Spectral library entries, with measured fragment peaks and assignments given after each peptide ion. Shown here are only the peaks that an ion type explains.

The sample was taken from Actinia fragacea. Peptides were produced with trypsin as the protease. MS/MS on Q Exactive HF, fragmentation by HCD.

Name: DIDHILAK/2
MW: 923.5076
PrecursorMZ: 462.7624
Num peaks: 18
110.072 176 Imm-H
129.103 536 y1-H2O
130.087 369 y1-NH3
147.113 497 y1
201.124 999 a2
218.150 169 y2
229.119 134 b2
253.094 176 internal DH
331.234 103 y3
366.178 238 internal IDH
444.318 88 y4
479.260 96 internal IDHI
481.204 237 b4
566.295 65 a5
581.377 115 y5
594.288 177 b5
696.401 291 y6
707.373 93 b6
P(correct): 99%

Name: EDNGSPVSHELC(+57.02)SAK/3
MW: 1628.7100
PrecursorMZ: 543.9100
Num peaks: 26
102.055 357 a1
110.071 346 Imm-H
129.102 780 y1-H2O
130.086 265 y1-NH3
133.043 344 Imm-C(cam)
147.112 695 y1
157.097 136 internal SP-CO
169.133 462 internal PV-CO
172.071 150 internal NG
185.091 176 internal SP
197.128 265 internal PV
217.081 154 a2
218.149 167 y2
227.066 275 b2-H2O
245.076 157 b2
341.108 142 b3-H2O
398.130 141 b4-H2O
422.701 176 y7++
466.217 431 y8++
564.277 999 y10++
578.294 202 y5
636.306 149 y12++
707.338 308 y6
844.392 201 y7
931.423 589 y8
1030.492 136 y9
P(correct): 99%

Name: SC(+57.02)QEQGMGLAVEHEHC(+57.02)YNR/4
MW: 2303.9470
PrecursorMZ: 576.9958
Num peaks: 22
101.072 414 Imm-Q
102.056 301 Imm-E
104.053 861 Imm-M
110.072 468 Imm-H
136.076 277 Imm-Y
143.118 507 internal GL-CO
171.113 403 internal GL
175.119 337 y1
242.150 253 internal GLA
248.070 314 b2
267.109 238 internal EH
508.212 550 y7++
572.733 250 y8++
612.256 296 y4
622.267 561 y9++
657.786 999 y10++
690.251 350 b6
742.838 874 y12++
749.315 610 y5
878.360 421 y6
1015.415 361 y7
1144.459 292 y8
P(correct): 99%

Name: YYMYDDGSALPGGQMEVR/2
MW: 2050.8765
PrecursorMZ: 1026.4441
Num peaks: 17
104.053 41 Imm-M
136.076 159 Imm-Y
175.119 78 y1
274.188 46 y2
299.140 207 a2
327.134 292 b2
410.140 39 internal MYD
458.174 56 b3
776.379 71 y7
873.425 999 y8
986.507 163 y9
1057.552 115 y10
1144.575 82 y11
1201.598 132 y12
1316.629 91 y13
1431.653 134 y14
1594.720 116 y15
P(correct): 99%

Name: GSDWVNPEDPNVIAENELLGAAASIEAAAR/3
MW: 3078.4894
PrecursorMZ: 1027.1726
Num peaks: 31
159.092 164 Imm-W
175.119 79 y1
244.093 74 internal EN
246.157 76 y2
311.172 63 internal VNP
317.194 58 y3
342.129 56 internal PED
388.231 118 y4
418.173 101 a4
444.173 52 internal AENE
446.168 119 b4
456.172 78 internal NPED
517.240 72 a5
517.275 120 y5
545.236 217 b5
630.357 131 y6
641.269 47 b6-H2O
642.252 109 b6-NH3
652.294 101 internal PEDPNV
659.279 240 b6
717.389 296 y7
788.426 371 y8
859.464 351 y9
930.500 229 y10
987.522 999 y11
1000.399 65 b9
1100.606 359 y12
1213.688 104 y13
1310.563 55 b12
1423.649 65 b13
1656.848 45 y17
P(correct): 99%

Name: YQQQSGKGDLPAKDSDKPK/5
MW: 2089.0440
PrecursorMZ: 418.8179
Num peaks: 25
101.072 75 Imm-Q
129.103 629 y1-H2O
136.076 999 Imm-Y
141.103 46 internal PA-CO
147.113 77 y1
169.098 41 internal PA
186.124 39 internal GK
226.155 76 y2-H2O
244.166 199 y2
275.103 46 b2-NH3
292.130 112 b2
329.183 102 y9+++
372.261 72 y3
409.225 56 y7++
444.743 81 y8++
484.263 55 y9-H2O++
493.270 316 y9++
496.725 45 b9++
514.942 69 y15+++
574.323 53 y5
614.277 40 internal PAKDSD
635.836 49 y12++
689.347 156 y6
817.442 63 y7
888.479 50 y8
P(correct): 99%